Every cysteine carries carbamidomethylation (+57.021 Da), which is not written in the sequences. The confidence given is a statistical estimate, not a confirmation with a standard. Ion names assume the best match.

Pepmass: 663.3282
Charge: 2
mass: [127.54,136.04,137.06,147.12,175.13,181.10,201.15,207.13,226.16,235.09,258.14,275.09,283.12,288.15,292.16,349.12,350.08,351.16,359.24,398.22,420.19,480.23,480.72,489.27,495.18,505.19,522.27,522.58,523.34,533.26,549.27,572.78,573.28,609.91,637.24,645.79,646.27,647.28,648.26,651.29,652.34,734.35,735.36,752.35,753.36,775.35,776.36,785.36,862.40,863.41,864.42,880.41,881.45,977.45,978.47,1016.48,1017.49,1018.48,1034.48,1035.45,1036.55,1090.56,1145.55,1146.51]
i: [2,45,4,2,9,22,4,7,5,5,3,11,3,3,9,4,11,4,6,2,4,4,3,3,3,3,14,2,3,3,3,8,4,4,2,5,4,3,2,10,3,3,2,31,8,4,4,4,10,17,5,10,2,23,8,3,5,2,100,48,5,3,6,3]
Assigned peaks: 175.13 = y1; 288.15 = y2; 359.24 = y3; 522.27 = y4; 651.29 = y5; 752.35 = y6; 880.41 = y7; 977.45 = y8; 489.27 = y8^2; 1034.48 = y9; 292.16 = b2; 349.12 = b3; 505.19 = y4-NH3; 734.35 = y6-H2O; 862.40 = y7-H2O; 863.41 = y7-NH3; 1016.48 = y9-H2O; 1017.49 = y9-NH3; 1145.55 = y10-NH3; 275.09 = b2-NH3; 652.34 = y5 M+1; 753.36 = y6 M+1; 864.42 = y7-NH3 M+1; 881.45 = y7 M+1; 978.47 = y8 M+1; 1018.48 = y9-NH3 M+1; 1035.45 = y9 M+1; 1146.51 = y10-NH3 M+1
Call: YQGPQTEYALR (99%)
Modified residues: none
Formula: C59H88N16O19
Calculated monoisotopic mass: 1324.6412 Da
Mass error: +0.5 ppm
Cleavages seen: 9 of 10
Protein's organism: Trichodesmium erythraeum
Observed mass: 1324.642 Da

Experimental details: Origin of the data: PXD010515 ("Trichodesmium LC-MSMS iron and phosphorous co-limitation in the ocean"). Sampled organism(s): Trichodesmium erythraeum IMS101. Sample details: strain: IMS101. Enzymatic digestion was performed using trypsin. What were the spectra measured on? Orbitrap Fusion. The fragment scans are low resolution (about ±0.5 m/z).